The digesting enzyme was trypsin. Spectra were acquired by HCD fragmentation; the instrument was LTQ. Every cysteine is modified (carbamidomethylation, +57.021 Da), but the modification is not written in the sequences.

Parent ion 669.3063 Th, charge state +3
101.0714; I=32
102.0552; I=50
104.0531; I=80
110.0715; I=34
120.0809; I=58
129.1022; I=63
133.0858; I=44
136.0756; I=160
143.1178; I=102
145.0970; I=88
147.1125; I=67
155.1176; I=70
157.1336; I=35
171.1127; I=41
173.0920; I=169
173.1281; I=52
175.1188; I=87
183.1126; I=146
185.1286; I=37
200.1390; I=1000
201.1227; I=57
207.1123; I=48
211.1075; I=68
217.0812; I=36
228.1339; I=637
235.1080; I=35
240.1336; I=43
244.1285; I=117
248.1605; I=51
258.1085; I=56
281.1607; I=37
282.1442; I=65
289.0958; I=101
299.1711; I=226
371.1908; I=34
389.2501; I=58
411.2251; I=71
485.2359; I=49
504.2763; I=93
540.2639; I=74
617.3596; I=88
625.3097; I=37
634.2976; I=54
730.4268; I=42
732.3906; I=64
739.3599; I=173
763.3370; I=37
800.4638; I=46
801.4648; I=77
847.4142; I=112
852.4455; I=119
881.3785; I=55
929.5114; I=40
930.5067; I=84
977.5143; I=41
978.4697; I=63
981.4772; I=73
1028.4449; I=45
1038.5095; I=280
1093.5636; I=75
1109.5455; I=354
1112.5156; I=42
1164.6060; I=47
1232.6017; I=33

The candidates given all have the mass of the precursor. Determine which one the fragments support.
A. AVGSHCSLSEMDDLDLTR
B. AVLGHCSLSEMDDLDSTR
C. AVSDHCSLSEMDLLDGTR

A

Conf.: high, 99%
Peak annotations: 102.0552 = E immonium; 104.0531 = M immonium; 110.0715 = H immonium; 143.1178 = a2; 171.1127 = b2; 173.1281 = internal SL-CO; 175.1188 = y1; 183.1126 = internal SL-H2O; 200.1390 = a3; 201.1227 = internal SL; 217.0812 = internal SE; 228.1339 = b3; 244.1285 = y4-NH3++; 389.2501 = y3; 504.2763 = y4; 617.3596 = y5; 732.3906 = y6; 847.4142 = y7; 1028.4449 = b10